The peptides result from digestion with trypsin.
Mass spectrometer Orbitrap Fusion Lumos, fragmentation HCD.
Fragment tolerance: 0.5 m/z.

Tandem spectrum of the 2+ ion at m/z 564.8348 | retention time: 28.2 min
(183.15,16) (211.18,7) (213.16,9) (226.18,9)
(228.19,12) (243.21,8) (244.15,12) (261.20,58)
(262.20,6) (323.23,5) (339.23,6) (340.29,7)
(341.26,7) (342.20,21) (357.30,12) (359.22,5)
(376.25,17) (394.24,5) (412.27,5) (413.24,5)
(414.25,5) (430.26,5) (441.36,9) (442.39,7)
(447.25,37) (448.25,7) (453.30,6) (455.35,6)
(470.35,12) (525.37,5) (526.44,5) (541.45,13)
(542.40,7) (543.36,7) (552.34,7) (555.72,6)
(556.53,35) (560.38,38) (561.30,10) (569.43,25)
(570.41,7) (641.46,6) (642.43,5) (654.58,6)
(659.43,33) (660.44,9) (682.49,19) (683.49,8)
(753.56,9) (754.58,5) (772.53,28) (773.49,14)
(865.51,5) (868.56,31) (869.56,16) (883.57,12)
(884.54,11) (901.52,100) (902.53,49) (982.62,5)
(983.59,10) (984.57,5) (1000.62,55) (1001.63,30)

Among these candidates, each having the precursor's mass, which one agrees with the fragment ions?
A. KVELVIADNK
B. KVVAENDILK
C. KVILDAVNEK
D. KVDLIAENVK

Choice A (KVELVIADNK). Looking at matched b and y ions, we get 17 for A, 6 for B, 8 for C and 8 for D.

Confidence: 99%
Marked peaks: 901.52 = y8, 261.20 = y2, 1000.62 = y9, 902.53 = y8 13C, 560.38 = y5, 447.25 = y4, 659.43 = y6, 868.56 = b8, 1001.63 = y9 13C, 772.53 = y7, 569.43 = b5, 682.49 = b6, 376.25 = y3, 869.56 = b8 13C, 773.49 = y7 13C, 541.45 = a5, 244.15 = y2-NH3, 883.57 = y8-H2O, 470.35 = b4, 357.30 = b3, 228.19 = b2, 561.30 = y5 13C, 983.59 = y9-NH3, 660.44 = y6 13C, 753.56 = b7, 683.49 = b6 13C, 243.21 = y2-H2O, 570.41 = b5 13C, 448.25 = y4 13C, 552.34 = b5-NH3, 340.29 = b3-NH3, 211.18 = b2-NH3, 543.36 = y5-NH3, 339.23 = b3-H2O, 654.58 = a6, 453.30 = b4-NH3, 641.46 = y6-H2O, 430.26 = y4-NH3, 984.57 = y9-NH3 13C, 359.22 = y3-NH3